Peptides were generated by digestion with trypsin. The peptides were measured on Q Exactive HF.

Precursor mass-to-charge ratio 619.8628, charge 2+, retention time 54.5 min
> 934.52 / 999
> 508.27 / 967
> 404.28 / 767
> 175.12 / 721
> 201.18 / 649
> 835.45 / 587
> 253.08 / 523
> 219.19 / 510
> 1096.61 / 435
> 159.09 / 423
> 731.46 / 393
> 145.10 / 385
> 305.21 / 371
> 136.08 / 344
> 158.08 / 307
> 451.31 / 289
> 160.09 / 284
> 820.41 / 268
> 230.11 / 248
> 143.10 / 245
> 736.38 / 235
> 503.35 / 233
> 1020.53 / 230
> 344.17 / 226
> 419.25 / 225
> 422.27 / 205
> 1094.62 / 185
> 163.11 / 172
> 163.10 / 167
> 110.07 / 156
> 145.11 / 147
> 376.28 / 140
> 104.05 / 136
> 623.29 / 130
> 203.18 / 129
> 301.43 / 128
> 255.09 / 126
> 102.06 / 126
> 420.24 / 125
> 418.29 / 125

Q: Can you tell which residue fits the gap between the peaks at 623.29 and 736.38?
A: The gap is 113.09, which matches leucine or isoleucine (L/I), residue mass 113.08.

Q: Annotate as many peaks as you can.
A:
m/z 175.12: y1 +R
m/z 508.27: y3 +FW
m/z 623.29: y4 +D
m/z 736.38: y5 +L
m/z 835.45: y6 +V
m/z 404.28: b1 +[iTRAQ8plex]-V
m/z 503.35: b2 +V
m/z 731.46: b4 +LD
m/z 344.17: y2-17
m/z 376.28: a1
m/z 159.09: imm(W)
m/z 305.21: cleaved tag

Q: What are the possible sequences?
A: [iTRAQ8plex]-VVLDFWR
How sure: 99%

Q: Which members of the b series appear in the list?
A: b1, b2 and b4.

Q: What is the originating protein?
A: NBAS subunit of NRZ tethering complex C-terminal domain-containing protein (C7M84_000864, A0A3R7QW36), residues 93 to 99.

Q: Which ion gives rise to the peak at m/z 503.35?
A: mz=503.35; ion=b2; description=the first 2 residues (VV), charge 1+